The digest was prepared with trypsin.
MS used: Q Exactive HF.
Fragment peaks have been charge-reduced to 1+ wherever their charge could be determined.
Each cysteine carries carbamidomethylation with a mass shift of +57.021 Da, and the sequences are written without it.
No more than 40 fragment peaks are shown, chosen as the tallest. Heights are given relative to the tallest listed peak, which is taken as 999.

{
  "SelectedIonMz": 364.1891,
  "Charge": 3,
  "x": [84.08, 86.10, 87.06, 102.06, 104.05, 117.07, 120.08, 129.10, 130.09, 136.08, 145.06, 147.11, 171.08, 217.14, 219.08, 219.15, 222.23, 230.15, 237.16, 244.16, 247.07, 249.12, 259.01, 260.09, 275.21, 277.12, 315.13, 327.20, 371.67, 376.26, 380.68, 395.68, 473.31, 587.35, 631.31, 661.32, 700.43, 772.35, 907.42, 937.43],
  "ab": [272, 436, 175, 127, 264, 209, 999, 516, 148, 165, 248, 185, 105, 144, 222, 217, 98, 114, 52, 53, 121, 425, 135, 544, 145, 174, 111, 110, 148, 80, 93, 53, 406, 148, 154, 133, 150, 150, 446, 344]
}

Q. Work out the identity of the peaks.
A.
147.11: y1 +K
275.21: y2 +K
376.26: y3 +T
473.31: y4 +P
237.16: y4²⁺
587.35: y5 +N
700.43: y6 +L
145.06: b2 +SG
260.09: b3 +D
129.10: y1-H2O
130.09: y1-NH3
117.07: a2
327.20: int(PTK)
84.08: Imm-K-NH3
86.10: Imm-L/I
87.06: Imm-N
104.05: Imm-M

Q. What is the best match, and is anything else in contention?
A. SGDMLNPTKK
Estimated confidence: confident, 99%
Close rivals: none

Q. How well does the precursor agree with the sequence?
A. The calculated m/z comes out at 364.1902, for an error of -3.1 ppm.

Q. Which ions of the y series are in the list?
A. y1, y2, y3, y4, y5 and y6.